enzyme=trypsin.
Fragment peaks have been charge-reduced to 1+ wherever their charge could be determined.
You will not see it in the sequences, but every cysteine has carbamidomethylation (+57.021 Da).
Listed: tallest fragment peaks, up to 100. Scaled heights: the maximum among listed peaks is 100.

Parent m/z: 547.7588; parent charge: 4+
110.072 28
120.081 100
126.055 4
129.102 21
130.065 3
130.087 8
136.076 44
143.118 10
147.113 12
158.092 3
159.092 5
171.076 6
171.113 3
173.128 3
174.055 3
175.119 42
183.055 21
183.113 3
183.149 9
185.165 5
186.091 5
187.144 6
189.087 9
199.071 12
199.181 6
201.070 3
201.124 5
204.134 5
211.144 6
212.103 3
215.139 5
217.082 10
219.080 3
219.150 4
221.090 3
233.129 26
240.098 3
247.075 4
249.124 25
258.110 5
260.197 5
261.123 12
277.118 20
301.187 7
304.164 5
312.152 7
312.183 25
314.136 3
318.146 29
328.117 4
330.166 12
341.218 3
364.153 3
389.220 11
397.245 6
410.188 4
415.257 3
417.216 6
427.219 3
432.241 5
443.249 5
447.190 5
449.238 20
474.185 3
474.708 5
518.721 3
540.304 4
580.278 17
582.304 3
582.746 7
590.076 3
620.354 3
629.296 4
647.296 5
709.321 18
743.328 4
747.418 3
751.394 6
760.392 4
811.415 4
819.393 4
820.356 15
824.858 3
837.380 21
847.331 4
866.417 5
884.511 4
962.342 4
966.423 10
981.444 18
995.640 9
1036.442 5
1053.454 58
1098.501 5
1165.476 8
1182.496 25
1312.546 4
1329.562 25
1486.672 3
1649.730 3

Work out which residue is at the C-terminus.
It is arginine (R).

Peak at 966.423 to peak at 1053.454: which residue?
A gap of 87.031 fits serine (S), residue mass 87.032.

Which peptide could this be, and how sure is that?
ESLIPYGVFESEQEMHHR - near certain

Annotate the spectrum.
120.08 [imm. F]; 1053.45 [y8]; 136.08 [imm. Y]; 175.12 [y1]; 318.15 [int. PYG]; 110.07 [imm. H]; 233.13 [int. PY-CO]; 1329.56 [y10]; 249.12 [int. FE-CO]; 1182.50 [y9]; 837.38 [y6]; 449.24 [y3]; 277.12 [int. FE]; 709.32 [y5]; 580.28 [y4]; 820.36 [y6-NH3]; 261.12 [int. PY]; 199.07 [b2-H2O]; 330.17 [b3]; 217.08 [b2]; 966.42 [y7]; 183.15 [int. IP-CO]; 189.09 [a2]; 1165.48 [y9-NH3]; 312.15 [b3-H2O]; 582.75 [y9-H2O^2+]; 417.22 [int. PYGV]; 211.14 [int. IP]; 304.16 [int. GVF]; 201.12 [int. SL]; 443.25 [b4]; 474.71 [y7-H2O^2+]; 258.11 [int. EQ]; 540.30 [b5]; 760.39 [b7]; 743.33 [y12^2+]; 410.19 [y6-H2O^2+]; 1312.55 [y10-NH3]; 240.10 [int. EQ-H2O]; 158.09 [y1-NH3]; 173.13 [int. SL-CO]; 364.15 [int. FES]; 518.72 [y8-NH3^2+]; 474.19 [int. ESEQ]; 415.26 [a4]; 183.11 [int. SL-H2O]; 824.86 [y13^2+]

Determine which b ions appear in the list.
b2, b3, b4, b5 and b7.

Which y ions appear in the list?
y1, y3, y4, y5, y6, y7, y8, y9, y10, y12 and y13.